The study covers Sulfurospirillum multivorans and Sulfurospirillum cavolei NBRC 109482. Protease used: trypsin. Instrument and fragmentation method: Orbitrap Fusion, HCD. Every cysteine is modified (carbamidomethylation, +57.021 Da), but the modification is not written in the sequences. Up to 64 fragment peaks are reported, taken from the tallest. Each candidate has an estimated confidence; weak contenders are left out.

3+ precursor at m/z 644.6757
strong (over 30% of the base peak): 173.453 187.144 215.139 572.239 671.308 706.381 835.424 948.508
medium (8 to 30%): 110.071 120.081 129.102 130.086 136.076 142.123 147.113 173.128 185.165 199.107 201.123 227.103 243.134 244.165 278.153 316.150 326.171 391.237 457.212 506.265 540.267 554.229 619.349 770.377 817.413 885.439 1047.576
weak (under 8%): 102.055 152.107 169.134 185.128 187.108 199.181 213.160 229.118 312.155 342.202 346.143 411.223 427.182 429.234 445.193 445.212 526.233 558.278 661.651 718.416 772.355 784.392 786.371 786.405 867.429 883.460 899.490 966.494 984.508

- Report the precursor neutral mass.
  That works out to 1931.005 Da: (m/z − 1.00728) × 3.

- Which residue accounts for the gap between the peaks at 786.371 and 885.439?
  Taking the difference yields 99.068, in agreement with valine (V), residue mass 99.068.

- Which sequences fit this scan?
  LTPEVMDVVLESIDLMK, 0.99

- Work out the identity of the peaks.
  imm(E) 102.055
y1-H2O 129.102
y1-NH3 130.086
y1 147.113
a2 187.144
b2 215.139
y2 278.153
int. SID 316.150
int. PEV 326.171
int. VLE 342.202
int. VMD 346.143
y3 391.237
int. VLES 429.234
int. ESID 445.193
int. VMDV 445.212
int. PEVM 457.212
y4 506.265
int. PEVMD 572.239
y5 619.349
int. PEVMDV 671.308
y6 706.381
b7 786.371
y7-H2O 817.413
y7 835.424
b8-H2O 867.429
b8 885.439
y8 948.508
b9-H2O 966.494
b9 984.508
y9 1047.576

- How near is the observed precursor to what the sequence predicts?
  A theoretical m/z of 644.6738 puts the error at +3.0 ppm.

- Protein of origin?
  histidine kinase (CFH80_06980, A0A2D3WBD8, Sulfurospirillum cavolei), residues 76 to 92; it is shared, with other genes numbering 1.

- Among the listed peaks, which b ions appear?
  b2, b7, b8 and b9.

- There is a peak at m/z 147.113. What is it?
  For m/z 147.113, the assignment is y1: the last residue (K), charge 1+.